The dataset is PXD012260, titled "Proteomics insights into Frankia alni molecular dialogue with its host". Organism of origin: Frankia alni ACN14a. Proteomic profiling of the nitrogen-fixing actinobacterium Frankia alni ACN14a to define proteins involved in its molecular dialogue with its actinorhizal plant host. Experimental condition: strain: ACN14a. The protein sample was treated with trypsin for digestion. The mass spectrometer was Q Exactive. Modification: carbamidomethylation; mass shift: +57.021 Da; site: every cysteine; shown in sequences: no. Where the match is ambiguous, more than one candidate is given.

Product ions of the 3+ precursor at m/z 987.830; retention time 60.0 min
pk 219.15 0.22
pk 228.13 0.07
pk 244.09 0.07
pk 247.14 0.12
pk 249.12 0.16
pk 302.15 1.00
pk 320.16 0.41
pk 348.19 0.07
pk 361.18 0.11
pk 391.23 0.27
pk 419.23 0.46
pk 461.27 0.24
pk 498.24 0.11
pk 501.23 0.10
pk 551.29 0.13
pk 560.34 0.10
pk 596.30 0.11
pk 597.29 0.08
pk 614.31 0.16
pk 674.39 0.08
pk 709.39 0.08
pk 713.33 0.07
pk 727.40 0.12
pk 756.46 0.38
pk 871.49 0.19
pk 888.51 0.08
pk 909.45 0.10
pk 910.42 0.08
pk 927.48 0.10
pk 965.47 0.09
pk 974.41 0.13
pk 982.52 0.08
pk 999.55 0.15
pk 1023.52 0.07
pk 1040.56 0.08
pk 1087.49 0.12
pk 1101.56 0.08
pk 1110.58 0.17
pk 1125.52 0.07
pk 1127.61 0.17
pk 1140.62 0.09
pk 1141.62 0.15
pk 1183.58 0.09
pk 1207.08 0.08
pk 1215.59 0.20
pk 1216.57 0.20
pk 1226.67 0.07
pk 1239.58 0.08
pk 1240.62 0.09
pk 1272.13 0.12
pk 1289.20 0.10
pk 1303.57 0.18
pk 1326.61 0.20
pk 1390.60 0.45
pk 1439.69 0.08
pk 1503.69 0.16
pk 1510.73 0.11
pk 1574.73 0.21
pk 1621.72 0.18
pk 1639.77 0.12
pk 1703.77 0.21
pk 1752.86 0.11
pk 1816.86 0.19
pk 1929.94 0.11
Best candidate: ATFVIGTDQVIIEAISSELNM(ox)NTHADR (very strong)
Formula: C126H205N35O45S
Cleavages seen: 15 of 26
Protein match: thioredoxin-dependent peroxiredoxin (bcp, Q0RHE5)
Precursor neutral mass: 2960.468 Da
Assigned peaks: 219.15: int(FV-CO); 228.13: int(QV); 244.09: int(DQ); 247.14: int(FV); 249.12: int(TF); 302.15: b3-H2O; 320.16: b3; 348.19: int(TFV); 361.18: y3; 391.23: a4; 419.23: b4; 498.24: y4; 713.33: y6; 965.47: y17²⁺; 974.41: y8; 1087.49: y9; 1127.61: b11-H2O; 1207.08: y22-NH3²⁺; 1215.59: y22²⁺; 1239.58: y11-CH4SO; 1272.13: y23²⁺; 1303.57: y11; 1326.61: y12-CH4SO; 1390.60: y12; 1439.69: y13-CH4SO; 1503.69: y13; 1510.73: y14-CH4SO; 1574.73: y14; 1639.77: y15-CH4SO; 1703.77: y15; 1752.86: y16-CH4SO; 1816.86: y16; 1929.94: y17